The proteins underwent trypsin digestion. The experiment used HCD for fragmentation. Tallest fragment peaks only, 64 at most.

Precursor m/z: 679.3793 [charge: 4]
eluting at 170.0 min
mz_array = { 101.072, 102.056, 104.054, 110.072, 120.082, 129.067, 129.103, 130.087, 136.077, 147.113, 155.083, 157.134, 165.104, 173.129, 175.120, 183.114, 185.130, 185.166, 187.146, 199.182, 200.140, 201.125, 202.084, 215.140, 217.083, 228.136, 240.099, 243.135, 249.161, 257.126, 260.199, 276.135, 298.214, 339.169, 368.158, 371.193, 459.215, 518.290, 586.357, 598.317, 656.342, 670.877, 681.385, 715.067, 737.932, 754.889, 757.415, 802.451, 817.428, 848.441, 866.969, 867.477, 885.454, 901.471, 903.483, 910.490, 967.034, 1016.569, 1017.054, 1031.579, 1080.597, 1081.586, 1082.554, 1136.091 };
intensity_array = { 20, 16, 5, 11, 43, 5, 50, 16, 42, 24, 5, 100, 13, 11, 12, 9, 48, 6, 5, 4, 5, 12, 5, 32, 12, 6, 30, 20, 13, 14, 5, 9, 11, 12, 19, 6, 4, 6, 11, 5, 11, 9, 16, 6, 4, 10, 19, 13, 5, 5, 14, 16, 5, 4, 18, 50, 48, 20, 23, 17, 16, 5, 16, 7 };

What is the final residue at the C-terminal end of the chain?
K = lysine.

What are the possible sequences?
1. AILEQQVLSEELTTKKEQVSEAIK (very strong, 99%)

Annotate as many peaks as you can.
101.072: imm(Q), 102.056: imm(E), 129.103: y1-H2O, 130.087: y1-NH3, 147.113: y1, 157.134: a2, 173.129: internal LS-CO, 183.114: internal LS-H2O, 185.130: b2, 187.146: internal LT-CO, 200.140: internal QV-CO, 201.125: internal LS, 215.140: internal LT, 217.083: internal SE, 228.136: internal QV, 243.135: internal LE, 257.126: internal QQ, 260.199: y2, 298.214: b3, 371.193: internal LEQ, 681.385: y12²⁺, 737.932: y13²⁺, 757.415: y7-NH3, 802.451: y14²⁺, 866.969: y15²⁺, 867.477: y15²⁺ 13C, 903.483: y8, 910.490: y16²⁺, 967.034: y17²⁺, 1016.569: y18²⁺, 1031.579: y9, 1080.597: y19²⁺

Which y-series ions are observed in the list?
y1, y2, y8, y9, y12, y13, y14, y15, y16, y17, y18 and y19.